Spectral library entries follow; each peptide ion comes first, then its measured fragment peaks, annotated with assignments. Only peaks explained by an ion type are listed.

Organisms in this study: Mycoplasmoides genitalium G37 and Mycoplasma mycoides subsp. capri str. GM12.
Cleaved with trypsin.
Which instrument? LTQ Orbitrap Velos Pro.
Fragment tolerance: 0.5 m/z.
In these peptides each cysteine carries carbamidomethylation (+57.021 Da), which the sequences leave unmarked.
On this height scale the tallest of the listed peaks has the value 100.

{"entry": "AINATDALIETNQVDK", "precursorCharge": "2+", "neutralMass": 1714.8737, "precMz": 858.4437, "ms2": [[603.3,23,"y5"],[657.3,13,"b7"],[704.3,34,"y6"],[752.4,16,"b8-H2O"],[753.3,18,"b8-NH3"],[770.4,39,"b8"],[815.4,13,"y7-H2O"],[833.4,100,"y7"],[865.5,10,"b9-H2O"],[883.5,35,"b9"],[946.5,69,"y8"],[1012.4,13,"b10"],[1059.6,34,"y9"],[1113.6,21,"b11"],[1130.6,15,"y10"],[1245.7,17,"y11"],[1346.7,20,"y12"],[1355.8,12,"b13"],[1454.7,16,"b14"]]}
Conf.: secure

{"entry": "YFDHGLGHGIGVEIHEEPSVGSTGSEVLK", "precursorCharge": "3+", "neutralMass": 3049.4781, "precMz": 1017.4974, "ms2": [[692.2,9,"b13++"],[733.5,24,"b6 or y7"],[778.7,13,"y15++"],[817.4,19,"b15++"],[820.7,14,"y8"],[835.3,21,"y16++"],[872.8,13,"b16-H2O++"],[876.0,34,"y26+++"],[877.7,31,"y9"],[881.8,28,"b16++"],[899.9,8,"y17++"],[927.7,9,"b8"],[946.3,100,"b17++"],[978.0,16,"y19++"],[1079.8,12,"b10-H2O"],[1087.7,10,"b20++"],[1097.7,11,"b10"],[1159.8,19,"b22++ or y23++"],[1160.9,99,"y12"],[1161.8,43,"y12 isotope"],[1253.8,10,"b12"],[1272.8,9,"y13-NH3"],[1290.0,28,"y13"],[1290.8,11,"y13 isotope"],[1382.9,16,"b13"],[1383.9,12,"b13 isotope"],[1419.0,20,"y14"],[1419.9,20,"y14 isotope"],[1453.1,9,"b28++"],[1496.0,16,"b14"],[1496.9,14,"b14 isotope"],[1556.0,10,"y15"]]}
Conf.: secure